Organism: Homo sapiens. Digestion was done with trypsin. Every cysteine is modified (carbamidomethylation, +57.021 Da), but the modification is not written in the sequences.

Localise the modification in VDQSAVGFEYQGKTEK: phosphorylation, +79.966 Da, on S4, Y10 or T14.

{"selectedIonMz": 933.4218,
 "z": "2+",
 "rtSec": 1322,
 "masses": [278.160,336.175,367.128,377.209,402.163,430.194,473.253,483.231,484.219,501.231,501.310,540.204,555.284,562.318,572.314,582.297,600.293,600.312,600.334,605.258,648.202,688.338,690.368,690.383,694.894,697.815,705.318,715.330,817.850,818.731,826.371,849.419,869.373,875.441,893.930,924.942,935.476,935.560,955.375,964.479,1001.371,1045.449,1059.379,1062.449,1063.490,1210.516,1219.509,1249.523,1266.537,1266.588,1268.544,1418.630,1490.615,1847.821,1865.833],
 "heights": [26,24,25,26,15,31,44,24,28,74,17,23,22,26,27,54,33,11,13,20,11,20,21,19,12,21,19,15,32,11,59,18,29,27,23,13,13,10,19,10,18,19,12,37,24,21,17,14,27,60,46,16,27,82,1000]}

The site that agrees with y3 at 377.209, y5 at 562.318 and y6 at 690.383 is Y10 and not T14. Y10 fits b5 at 501.231, b6 at 600.293 and y8 at 1062.449; the alternative, S4, fails to. It sits on Y10: VDQSAVGFEY[Phospho]QGKTEK.

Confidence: 99%
Peak labels:
parent 1865.833
b5 501.231
y14++ 826.371
b6-H2O 582.297
y8 1062.449
b6 600.293
y14-NH3++ 817.850
b4 430.194
y10 1266.537
y5 562.318
y3 377.209
y9++ 605.258
y6 690.383
y12-H2O 1418.630
y10-NH3 1249.523